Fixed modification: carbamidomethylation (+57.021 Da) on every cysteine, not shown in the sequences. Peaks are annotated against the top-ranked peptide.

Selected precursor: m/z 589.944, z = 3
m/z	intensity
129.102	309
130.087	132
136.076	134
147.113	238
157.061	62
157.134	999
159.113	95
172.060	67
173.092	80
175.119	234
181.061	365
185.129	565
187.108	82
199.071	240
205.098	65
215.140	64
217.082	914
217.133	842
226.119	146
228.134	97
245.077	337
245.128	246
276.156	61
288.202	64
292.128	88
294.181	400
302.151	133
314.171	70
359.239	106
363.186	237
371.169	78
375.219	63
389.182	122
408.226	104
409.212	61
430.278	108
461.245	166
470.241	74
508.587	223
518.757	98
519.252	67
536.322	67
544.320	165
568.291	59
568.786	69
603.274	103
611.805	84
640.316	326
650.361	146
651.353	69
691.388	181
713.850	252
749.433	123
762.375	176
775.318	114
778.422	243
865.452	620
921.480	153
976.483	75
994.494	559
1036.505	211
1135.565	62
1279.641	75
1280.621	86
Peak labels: 129.102 y1-H2O, 130.087 y1-NH3, 147.113 y1, 217.082 a2, 245.077 b2, 292.128 int. FGS, 294.181 y2, 302.151 int. PFG, 375.219 y6²⁺, 389.182 int. PFGS, 408.226 y3, 461.245 y8²⁺, 508.587 y14³⁺, 518.757 y9²⁺, 536.322 y4, 568.291 y10²⁺, 603.274 int. PFGSVD, 611.805 y11²⁺, 640.316 y12²⁺, 650.361 y5, 713.850 y13²⁺, 749.433 y6, 762.375 y14²⁺, 921.480 y8, 1036.505 y9, 1135.565 y10
Proposed peptide: DEPFGSVDGDVNKNFK
Conf.: very strong
Modified residues: none
Formula: C77H114N20O28
Theoretical neutral mass: 1766.8111 Da
Bonds covered: 13 of 15
Order not fixed by the main ion series: D1-E2, G9-D10

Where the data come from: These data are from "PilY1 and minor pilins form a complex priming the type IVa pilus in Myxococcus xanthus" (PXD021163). Origin (species): Myxococcus xanthus DK 1622. Conditions of this sample: strain: DK1622 derivative. Protein digestion was performed with trypsin. Data acquired on Q Exactive.